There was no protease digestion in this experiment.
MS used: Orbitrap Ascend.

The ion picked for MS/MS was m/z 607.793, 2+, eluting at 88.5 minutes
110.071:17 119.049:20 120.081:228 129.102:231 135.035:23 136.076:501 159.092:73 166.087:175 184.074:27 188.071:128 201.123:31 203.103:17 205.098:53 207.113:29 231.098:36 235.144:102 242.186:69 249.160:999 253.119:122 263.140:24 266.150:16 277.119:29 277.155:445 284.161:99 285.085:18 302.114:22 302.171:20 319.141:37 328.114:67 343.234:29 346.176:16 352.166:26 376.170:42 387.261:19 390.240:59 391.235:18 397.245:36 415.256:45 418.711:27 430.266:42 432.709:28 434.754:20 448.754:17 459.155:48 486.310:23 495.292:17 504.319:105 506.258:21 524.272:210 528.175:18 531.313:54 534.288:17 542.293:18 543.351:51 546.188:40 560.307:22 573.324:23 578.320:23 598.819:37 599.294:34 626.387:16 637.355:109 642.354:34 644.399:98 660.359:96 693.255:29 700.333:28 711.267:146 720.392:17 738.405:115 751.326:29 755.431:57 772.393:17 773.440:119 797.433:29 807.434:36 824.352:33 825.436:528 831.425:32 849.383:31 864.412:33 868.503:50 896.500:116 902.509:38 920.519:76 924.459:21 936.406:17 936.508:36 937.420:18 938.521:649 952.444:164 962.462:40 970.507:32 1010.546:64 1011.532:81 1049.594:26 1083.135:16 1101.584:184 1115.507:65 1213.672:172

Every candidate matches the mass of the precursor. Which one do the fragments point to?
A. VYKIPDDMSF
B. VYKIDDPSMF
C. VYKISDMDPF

A, i.e. VYKIPDDMSF. Compare the matched b and y ions: 11 for A, 9 for B and 8 for C.

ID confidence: secure
Assigned peaks: 120.081 [imm. F], 136.076 [imm. Y], 166.087 [y1], 235.144 [a2], 253.119 [y2], 263.140 [b2], 328.114 [internal PDD], 391.235 [b3], 459.155 [internal PDDM], 486.310 [b4-18], 504.319 [b4], 546.188 [internal PDDMS], 693.255 [y6-18], 711.267 [y6], 824.352 [y7], 831.425 [b7], 952.444 [y8], 962.462 [b8], 1115.507 [y9]
Probably mixed in: IYISTLKTEF, charge 2, m/z 607.84; its peaks: 277.155 [b2], 390.240 [b3], 524.272 [y4], 578.320 [b5], 637.355 [y5], 738.405 [y6], 825.436 [y7], 938.521 [y8], 1049.594 [b9], 1101.584 [y9]